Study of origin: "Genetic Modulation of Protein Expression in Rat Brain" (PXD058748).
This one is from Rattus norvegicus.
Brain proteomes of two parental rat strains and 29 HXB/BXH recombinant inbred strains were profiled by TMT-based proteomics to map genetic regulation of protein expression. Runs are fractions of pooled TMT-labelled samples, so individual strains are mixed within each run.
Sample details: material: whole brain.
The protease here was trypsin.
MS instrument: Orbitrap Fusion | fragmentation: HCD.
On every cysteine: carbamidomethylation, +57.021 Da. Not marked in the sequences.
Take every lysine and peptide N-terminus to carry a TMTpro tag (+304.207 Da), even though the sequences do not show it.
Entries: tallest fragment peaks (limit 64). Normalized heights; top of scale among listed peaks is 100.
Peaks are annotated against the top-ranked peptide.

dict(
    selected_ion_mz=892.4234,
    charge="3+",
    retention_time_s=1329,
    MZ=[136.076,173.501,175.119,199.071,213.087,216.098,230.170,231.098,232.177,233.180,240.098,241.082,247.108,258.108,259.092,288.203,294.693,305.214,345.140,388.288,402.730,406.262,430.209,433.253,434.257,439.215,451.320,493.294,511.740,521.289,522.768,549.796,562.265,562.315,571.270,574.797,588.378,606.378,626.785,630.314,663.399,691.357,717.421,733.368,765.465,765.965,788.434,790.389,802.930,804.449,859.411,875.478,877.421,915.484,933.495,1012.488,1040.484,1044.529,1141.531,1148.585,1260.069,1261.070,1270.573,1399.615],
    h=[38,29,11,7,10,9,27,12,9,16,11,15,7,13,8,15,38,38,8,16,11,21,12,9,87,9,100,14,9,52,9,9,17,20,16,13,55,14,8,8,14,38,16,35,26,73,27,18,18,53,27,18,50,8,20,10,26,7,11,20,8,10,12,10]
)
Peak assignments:
imm. Y	136.076
internal PD	213.087
internal QS	216.098
internal TE	231.098
internal EQ-H2O	240.098
internal EE-H2O	241.082
internal EQ	258.108
internal EE	259.092
y2^2	294.693
intact tag	305.214
internal EQS	345.140
y4^2	402.730
a1	406.262
b1	434.257
y1	451.320
a2	493.294
b2	521.289
y6-NH3^2	522.768
y7^2	574.797
y2	588.378
y8-NH3^2	630.314
y3	717.421
b4	733.368
b5	790.389
y4	804.449
b6-H2O	859.411
b6	877.421
y5-H2O	915.484
y5	933.495
a7	1012.488
b7	1040.484
y6-NH3	1044.529
b8	1141.531
y7	1148.585
b9	1270.573
b10	1399.615
Suggested sequence: ESPDGSYTEEQSQESEHK (99%)
PTMs: only the fixed ones
Explained intensity: 65%
Cleavages seen: 15 of 17
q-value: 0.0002
Protein match: Formin-binding protein 1 (Fnbp1, Q8R511)
Measured neutral mass: 2674.248 Da